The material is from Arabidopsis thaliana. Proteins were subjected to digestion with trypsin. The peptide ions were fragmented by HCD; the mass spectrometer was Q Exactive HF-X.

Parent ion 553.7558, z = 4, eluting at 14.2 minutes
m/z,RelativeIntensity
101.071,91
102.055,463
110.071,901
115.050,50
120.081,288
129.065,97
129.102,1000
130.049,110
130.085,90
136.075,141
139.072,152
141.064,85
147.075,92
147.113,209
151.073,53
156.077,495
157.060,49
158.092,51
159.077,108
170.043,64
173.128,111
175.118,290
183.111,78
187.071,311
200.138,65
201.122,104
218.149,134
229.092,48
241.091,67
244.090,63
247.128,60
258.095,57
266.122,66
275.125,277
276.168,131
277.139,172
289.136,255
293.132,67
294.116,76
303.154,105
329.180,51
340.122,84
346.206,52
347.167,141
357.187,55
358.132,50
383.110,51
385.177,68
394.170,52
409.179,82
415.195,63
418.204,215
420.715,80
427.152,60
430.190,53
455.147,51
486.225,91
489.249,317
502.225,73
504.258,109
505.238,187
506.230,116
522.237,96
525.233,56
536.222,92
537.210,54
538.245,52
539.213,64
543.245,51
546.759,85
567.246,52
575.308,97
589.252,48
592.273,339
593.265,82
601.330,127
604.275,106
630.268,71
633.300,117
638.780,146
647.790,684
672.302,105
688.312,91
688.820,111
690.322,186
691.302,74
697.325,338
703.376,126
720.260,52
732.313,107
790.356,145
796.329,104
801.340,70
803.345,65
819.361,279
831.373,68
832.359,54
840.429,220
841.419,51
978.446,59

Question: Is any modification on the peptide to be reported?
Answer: No, none to report.

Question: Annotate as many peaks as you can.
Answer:
147.113 y_1
218.149 y_2
346.206 y_3
575.308 y_5
703.376 y_6
840.429 y_7
420.715 y_7²⁺
489.249 y_8²⁺
546.759 y_9²⁺
604.275 y_10²⁺
647.790 y_11²⁺
697.325 y_12²⁺
790.356 y_14²⁺
589.252 y_16³⁺
276.168 b_2
504.258 b_6
633.300 b_7
690.322 b_8
819.361 b_9
129.102 y_1-H2O
130.085 y_1-NH3
200.138 y_2-H2O
201.122 y_2-NH3
329.180 y_3-NH3
538.245 y_9-NH3²⁺
638.780 y_11-H2O²⁺
688.312 y_12-H2O²⁺
688.820 y_12-NH3²⁺
158.092 b_3-H2O²⁺
672.302 b_8-H2O
801.340 b_9-H2O
229.092 int(GGGG)
244.090 int(GGE)
101.071 imm. Q
102.055 imm. E
110.071 imm. H
120.081 imm. F

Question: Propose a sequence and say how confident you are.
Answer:
  FKGGGGEGEVSDDHHQTQQAK (high)